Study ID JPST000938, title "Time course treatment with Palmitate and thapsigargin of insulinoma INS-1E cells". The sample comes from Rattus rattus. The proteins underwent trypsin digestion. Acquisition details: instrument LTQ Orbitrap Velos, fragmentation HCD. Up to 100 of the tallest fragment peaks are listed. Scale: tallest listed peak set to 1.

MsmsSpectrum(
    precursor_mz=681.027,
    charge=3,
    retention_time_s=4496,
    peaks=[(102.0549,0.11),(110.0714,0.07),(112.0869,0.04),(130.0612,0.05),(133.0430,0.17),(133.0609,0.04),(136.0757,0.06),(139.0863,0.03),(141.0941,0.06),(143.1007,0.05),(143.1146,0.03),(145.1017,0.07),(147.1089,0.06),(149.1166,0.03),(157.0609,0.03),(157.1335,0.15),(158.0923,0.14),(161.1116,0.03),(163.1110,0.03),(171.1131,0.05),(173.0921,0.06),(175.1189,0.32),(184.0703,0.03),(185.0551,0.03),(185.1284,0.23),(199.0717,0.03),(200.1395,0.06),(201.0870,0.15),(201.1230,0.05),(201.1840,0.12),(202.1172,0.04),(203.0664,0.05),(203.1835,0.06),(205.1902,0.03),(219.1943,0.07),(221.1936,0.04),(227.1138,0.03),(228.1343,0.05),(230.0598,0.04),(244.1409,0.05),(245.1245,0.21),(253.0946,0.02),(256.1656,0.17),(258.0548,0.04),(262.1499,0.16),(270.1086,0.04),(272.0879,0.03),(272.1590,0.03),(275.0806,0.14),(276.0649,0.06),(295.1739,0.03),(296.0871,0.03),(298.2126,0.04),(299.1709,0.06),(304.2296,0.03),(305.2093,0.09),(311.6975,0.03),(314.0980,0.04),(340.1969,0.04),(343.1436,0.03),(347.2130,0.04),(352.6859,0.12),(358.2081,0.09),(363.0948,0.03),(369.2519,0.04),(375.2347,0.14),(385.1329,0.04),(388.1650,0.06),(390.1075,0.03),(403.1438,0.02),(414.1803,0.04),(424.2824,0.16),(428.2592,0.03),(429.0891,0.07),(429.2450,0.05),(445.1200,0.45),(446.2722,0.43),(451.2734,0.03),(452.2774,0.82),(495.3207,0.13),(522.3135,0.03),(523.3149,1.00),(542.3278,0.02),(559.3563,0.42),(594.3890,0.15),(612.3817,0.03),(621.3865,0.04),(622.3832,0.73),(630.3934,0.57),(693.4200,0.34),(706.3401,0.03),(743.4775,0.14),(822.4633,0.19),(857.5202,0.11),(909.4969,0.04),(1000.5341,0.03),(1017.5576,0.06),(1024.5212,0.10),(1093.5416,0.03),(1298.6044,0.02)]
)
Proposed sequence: (itraq8)-FAVAESDC(cam)NLAIALSR
Confidence in the match: 99%
Molecular formula: C81[13C]7H145N24[15N]O28S | Matched intensity: 78% | Bond coverage: 15 of 15 | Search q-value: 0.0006
What each peak is: 175.1189 -> y1; 262.1499 -> y2; 375.2347 -> y3; 446.2722 -> y4; 559.3563 -> y5; 630.3934 -> y6; 743.4775 -> y7; 857.5202 -> y8; 1017.5576 -> y9; 452.2774 -> b1; 523.3149 -> b2; 622.3832 -> b3; 693.4200 -> b4; 822.4633 -> b5; 909.4969 -> b6; 1024.5212 -> b7; 1298.6044 -> b9; 158.0923 -> y1-17; 244.1409 -> y2-18; 245.1245 -> y2-17; 358.2081 -> y3-17; 428.2592 -> y4-18; 429.2450 -> y4-17; 542.3278 -> y5-17; 612.3817 -> y6-18; 1000.5341 -> y9-17; 424.2824 -> a1; 495.3207 -> a2; 594.3890 -> a3; 143.1146 -> internal-AV-28; 157.1335 -> internal-LA-28; 171.1131 -> internal-AV; 173.0921 -> internal-AE-28; 185.0551 -> internal-SD-18; 185.1284 -> internal-LA; 200.1395 -> internal-NL-28; 201.0870 -> internal-AE; 201.1230 -> internal-LS; 203.0664 -> internal-SD; 228.1343 -> internal-NL; 256.1656 -> internal-AIA; 272.1590 -> internal-ALS; 275.0806 -> internal-C(cam)N; 276.0649 -> internal-DC(cam); 298.2126 -> internal-LAI; 299.1709 -> internal-NLA; 363.0948 -> internal-SDC(cam); 369.2519 -> internal-LAIA; 388.1650 -> internal-C(cam)NL; 390.1075 -> internal-DC(cam)N; 403.1438 -> internal-AESD; 102.0549 -> imm E; 112.0869 -> imm R-17; 133.0430 -> imm C(cam); 305.2093 -> intact tag